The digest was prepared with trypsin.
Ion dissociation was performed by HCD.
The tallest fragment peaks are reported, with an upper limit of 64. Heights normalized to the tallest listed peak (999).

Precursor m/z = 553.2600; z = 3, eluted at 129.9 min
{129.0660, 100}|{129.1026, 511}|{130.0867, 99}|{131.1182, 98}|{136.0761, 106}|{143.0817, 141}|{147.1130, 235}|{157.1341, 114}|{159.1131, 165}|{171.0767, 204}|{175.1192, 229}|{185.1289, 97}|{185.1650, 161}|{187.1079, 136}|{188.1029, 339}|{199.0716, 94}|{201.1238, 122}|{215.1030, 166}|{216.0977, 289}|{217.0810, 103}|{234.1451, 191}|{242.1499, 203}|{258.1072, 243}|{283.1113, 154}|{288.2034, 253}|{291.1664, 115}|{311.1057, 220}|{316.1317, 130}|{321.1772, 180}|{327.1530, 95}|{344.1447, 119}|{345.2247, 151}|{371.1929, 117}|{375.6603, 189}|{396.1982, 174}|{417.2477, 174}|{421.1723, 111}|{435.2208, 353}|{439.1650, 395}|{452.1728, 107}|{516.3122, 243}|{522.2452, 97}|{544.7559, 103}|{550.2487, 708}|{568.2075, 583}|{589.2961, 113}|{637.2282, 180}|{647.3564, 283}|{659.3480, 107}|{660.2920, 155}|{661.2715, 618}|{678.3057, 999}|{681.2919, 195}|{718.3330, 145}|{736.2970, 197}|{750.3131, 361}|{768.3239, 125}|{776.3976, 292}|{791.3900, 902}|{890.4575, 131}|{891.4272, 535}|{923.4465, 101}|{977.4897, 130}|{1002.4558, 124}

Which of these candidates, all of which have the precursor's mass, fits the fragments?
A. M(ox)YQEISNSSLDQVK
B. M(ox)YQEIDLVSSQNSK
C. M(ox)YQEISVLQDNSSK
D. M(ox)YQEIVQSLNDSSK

Select C (M(ox)YQEISVLQDNSSK). Matching the b and y ions to the spectrum gives 8 for A, 7 for B, 15 for C and 9 for D.

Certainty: 99%
Peak assignments: {"y1-H2O": 129.10, "y1-NH3": 130.09, "immonium Y": 136.08, "y1": 147.11, "internal-SV-CO": 159.11, "internal-SV": 187.11, "internal-IS": 201.12, "y2": 234.15, "internal-LQ": 242.15, "internal-QE": 258.11, "a2": 283.11, "b2": 311.11, "y3": 321.18, "internal-QEI": 371.19, "y7 2+": 396.20, "internal-YQE": 421.17, "y4": 435.22, "b3": 439.17, "y5": 550.25, "b4": 568.21, "y6-H2O": 660.29, "y6": 678.31, "b5": 681.29, "b6-H2O": 750.31, "b6": 768.32, "y7": 791.39, "y8": 890.46, "y9": 977.49}